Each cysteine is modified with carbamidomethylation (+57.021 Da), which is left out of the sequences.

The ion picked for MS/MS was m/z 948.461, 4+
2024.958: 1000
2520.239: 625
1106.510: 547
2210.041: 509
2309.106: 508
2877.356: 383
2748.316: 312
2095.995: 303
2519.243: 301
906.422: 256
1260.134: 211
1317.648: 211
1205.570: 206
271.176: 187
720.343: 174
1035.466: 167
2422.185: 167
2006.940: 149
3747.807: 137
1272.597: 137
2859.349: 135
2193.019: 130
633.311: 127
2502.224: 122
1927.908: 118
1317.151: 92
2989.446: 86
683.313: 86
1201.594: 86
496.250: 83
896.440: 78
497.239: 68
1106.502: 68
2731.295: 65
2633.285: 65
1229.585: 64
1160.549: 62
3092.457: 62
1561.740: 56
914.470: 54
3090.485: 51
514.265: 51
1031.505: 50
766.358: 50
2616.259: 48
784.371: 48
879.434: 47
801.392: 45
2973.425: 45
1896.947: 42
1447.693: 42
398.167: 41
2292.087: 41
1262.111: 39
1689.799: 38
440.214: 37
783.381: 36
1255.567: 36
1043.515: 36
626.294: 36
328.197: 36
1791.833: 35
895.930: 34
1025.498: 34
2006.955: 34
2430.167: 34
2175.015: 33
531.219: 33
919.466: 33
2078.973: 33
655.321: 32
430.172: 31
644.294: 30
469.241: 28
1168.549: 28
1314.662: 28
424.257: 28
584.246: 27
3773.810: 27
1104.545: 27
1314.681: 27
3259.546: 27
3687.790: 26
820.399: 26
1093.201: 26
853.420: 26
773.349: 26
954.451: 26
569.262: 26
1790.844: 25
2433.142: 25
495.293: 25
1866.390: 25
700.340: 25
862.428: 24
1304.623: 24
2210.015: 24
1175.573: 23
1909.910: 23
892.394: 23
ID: VK[+43.0058]GGEWTLEDNPLVNAPHTQNELVAEWSHGYTR (prob. 85%); else [+43.0058]-VKGGEWTLEDNPLVNAPHTQNELVAEWSHGYTR (prob. 5%)
The doubt is over which residue is modified.
Modifications: carbamylation on K2 | Chemical formula: C167H248N48O54 | Explained intensity: 78% | Bond coverage: 26 of 32 | Source protein: Glycine dehydrogenase (decarboxylating) (gcvP, A0A7H8UD56) | Position in protein: 885-917 | Residues whose order the peaks leave open: V1-K2, G4-E5, E22-L23, G30-R33
Peaks accounted for, assuming the first:
y17	2024.96
y22 isotope	2520.24
y19	2210.04
y20	2309.11
y25	2877.36
y24	2748.32
y18	2096.00
y22	2519.24
y7	906.42
y22^2+	1260.13
y23^2+ isotope	1317.65
y10	1205.57
b2	271.18
y6	720.34
y8	1035.47
y21	2422.19
y17-H2O	2006.94
b11	1272.60
y25-H2O	2859.35
y19-NH3	2193.02
y5	633.31
y22-NH3	2502.22
y16	1927.91
y23^2+	1317.15
b6-NH3	683.31
y4	496.25
b5-NH3	497.24
y9	1106.50
y24-NH3	2731.30
y23	2633.29
y13	1561.74
b8	914.47
b5	514.27
y23-NH3	2616.26
b7	801.39
y26-NH3	2973.43
y12	1447.69
y20-NH3	2292.09
y14	1689.80
internal-DNPL	440.21
b7-H2O	783.38
b11-NH3	1255.57
b9	1043.52
b3	328.20
y15 isotope	1791.83
y15^2+	895.93
b9-H2O	1025.50
b25^3+	919.47
y18-NH3	2078.97
internal-GGEW	430.17
internal-NPLV	424.26
y28-H2O	3259.55
y28^3+	1093.20
y15	1790.84
internal-PLVNA	495.29
b6	700.34
y16-H2O	1909.91

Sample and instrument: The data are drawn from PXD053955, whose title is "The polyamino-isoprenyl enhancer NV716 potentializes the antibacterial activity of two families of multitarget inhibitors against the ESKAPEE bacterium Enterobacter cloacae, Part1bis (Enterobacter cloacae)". This sample is of Enterobacter cloacae origin. Recorded for this sample: strain: ATCC 23355; material: cell lysate; extract: streptavidin enrichment of click-labelled proteins. Enzyme: trypsin. The mass spectrometer was Q Exactive Plus. Fragment m/z values are singly charged equivalents where a charge could be assigned, and as recorded otherwise.